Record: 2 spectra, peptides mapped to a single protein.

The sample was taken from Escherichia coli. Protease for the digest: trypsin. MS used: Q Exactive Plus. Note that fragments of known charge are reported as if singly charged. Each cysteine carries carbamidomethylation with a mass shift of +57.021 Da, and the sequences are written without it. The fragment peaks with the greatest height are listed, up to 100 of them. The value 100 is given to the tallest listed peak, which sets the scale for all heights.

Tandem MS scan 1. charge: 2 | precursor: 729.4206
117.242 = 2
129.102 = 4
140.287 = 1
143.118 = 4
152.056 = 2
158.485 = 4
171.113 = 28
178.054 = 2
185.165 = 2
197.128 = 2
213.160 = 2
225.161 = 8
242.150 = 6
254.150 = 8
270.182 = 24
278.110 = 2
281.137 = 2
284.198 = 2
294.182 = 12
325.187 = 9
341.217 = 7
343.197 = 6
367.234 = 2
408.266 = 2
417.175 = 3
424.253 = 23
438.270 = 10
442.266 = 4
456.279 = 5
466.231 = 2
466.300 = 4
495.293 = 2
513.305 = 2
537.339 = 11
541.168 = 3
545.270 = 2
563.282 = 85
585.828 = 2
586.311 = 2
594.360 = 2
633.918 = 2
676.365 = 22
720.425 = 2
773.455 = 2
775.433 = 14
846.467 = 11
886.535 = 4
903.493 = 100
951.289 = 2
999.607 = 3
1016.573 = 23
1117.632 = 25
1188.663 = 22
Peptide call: VAVATIGAVLPGDFK
Estimated confidence: 0.99
Fragment ions: {"y1-H2O": 129.102, "a2": 143.118, "b2": 171.113, "VL-CO internal": 185.165, "VL internal": 213.160, "AVA internal": 242.150, "b3": 270.182, "AVL internal": 284.198, "y2": 294.182, "b4": 341.217, "AVAT internal": 343.197, "VLPG internal": 367.234, "PGDF internal": 417.175, "b5-H2O": 424.253, "b5": 442.266, "y4": 466.231, "b6-H2O": 537.339, "y5-H2O": 545.270, "y5": 563.282, "y12-H2O(2+)": 585.828, "b7-H2O": 594.360, "y6": 676.365, "precursor-H2O(2+)": 720.425, "y7": 775.433, "y8": 846.467, "y9": 903.493, "y10": 1016.573, "y11": 1117.632, "y12": 1188.663}

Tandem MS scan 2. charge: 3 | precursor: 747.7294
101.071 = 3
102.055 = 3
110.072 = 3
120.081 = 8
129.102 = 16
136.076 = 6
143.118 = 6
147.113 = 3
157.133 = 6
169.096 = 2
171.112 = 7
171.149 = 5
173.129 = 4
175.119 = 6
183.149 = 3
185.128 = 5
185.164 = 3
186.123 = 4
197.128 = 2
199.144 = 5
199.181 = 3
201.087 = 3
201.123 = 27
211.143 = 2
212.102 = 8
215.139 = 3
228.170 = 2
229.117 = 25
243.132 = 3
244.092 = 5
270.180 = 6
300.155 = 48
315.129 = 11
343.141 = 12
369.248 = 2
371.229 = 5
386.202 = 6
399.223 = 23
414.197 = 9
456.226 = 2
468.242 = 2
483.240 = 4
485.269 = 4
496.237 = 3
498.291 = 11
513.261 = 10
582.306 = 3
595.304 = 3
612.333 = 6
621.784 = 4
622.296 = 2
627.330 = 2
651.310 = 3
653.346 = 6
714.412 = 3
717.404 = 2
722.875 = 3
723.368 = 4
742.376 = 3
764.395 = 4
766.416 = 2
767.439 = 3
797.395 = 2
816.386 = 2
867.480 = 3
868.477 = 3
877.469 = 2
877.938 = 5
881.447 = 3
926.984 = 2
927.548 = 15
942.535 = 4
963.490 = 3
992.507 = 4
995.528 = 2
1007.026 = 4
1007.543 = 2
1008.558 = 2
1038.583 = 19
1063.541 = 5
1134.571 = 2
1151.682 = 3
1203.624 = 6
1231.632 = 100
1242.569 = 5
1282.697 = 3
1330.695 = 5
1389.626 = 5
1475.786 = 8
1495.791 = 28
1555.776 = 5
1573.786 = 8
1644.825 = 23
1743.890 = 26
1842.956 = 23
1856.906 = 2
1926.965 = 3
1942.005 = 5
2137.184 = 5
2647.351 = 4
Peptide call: DIAVVVAENVPAADILSECKK
Estimated confidence: 0.99
Fragment ions: {"immonium E": 102.055, "y1-H2O": 129.102, "AV-CO internal": 143.118, "y1": 147.113, "IA-CO internal": 157.133, "PA internal": 169.096, "AV internal": 171.112, "VV-CO internal": 171.149, "IA internal": 185.128, "VP internal": 197.128, "VV internal": 199.144, "AE internal": 201.087, "a2": 201.123, "b2": 229.117, "EN internal": 244.092, "AVV internal": 270.180, "b3": 300.155, "AEN internal": 315.129, "AVVV internal": 369.248, "a4": 371.229, "b4": 399.223, "VAEN internal": 414.197, "PAADI internal": 468.242, "b5": 498.291, "y5": 651.310, "y13(2+)": 722.875, "y6": 764.395, "y8": 992.507, "y19(2+)": 1007.026, "y9": 1063.541, "y10": 1134.571, "y11": 1231.632, "y12": 1330.695, "y14-H2O": 1555.776, "y14": 1573.786, "y15": 1644.825, "y16": 1743.890, "y17": 1842.956}

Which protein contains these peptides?
Phenylalanine--tRNA ligase beta subunit (pheT, Q8XE32).

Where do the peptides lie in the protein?
VAVATIGAVLPGDFK (90-104), DIAVVVAENVPAADILSECKK (709-729).

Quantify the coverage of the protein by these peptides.
The coverage comes to 36 of 795 residues, or 5%.